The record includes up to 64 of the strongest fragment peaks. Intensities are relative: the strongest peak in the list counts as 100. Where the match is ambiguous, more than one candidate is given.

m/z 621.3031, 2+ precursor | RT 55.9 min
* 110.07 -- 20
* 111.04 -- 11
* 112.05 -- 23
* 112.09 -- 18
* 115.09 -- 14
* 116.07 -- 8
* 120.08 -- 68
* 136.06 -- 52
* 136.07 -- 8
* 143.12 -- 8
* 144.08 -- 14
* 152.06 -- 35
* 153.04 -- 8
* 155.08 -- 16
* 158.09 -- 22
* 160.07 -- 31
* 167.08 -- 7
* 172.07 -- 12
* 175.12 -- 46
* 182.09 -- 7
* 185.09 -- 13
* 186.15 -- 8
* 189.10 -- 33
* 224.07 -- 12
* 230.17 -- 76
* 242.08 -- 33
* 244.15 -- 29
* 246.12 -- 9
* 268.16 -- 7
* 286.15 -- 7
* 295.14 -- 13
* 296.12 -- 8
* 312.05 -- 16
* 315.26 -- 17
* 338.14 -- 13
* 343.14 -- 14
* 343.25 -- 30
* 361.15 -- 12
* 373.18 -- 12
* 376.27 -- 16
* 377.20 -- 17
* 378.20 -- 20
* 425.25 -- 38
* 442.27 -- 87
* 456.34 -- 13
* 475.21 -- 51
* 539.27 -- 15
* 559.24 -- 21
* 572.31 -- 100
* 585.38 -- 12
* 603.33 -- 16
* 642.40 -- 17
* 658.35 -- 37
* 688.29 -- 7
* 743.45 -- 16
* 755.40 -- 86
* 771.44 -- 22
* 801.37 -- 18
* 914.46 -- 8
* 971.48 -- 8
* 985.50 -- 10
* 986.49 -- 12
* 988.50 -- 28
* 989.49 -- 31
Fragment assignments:
ion	m/z
y1	175.12
b1	343.25
b2	456.34
b3	585.38
b4	642.40
b5	771.44
y1-NH3	158.09
y3-H3PO4	373.18
y5-H3PO4	559.24
y6-H3PO4	688.29
y7-H3PO4	801.37
a1	315.26
a5	743.45
prec-H3PO4²⁺	572.31
imm(R-NH3)	112.09
intact tag	230.17
Leading candidate: [TMT6plex]-LLEGEES[Phospho]R
Certainty: confident
Modifications: a TMT 6/10/11-plex tag on the N-terminus and phosphorylation on S7; Molecular formula: C46[13C]4H86N12[15N]O21P; Share of listed intensity explained: 30%; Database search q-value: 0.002; Observed mass: 1240.592 Da

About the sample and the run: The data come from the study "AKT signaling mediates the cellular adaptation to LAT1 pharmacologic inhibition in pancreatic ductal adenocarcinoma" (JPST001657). The specimen is from Homo sapiens. Protease used: trypsin. Instrument | Q Exactive.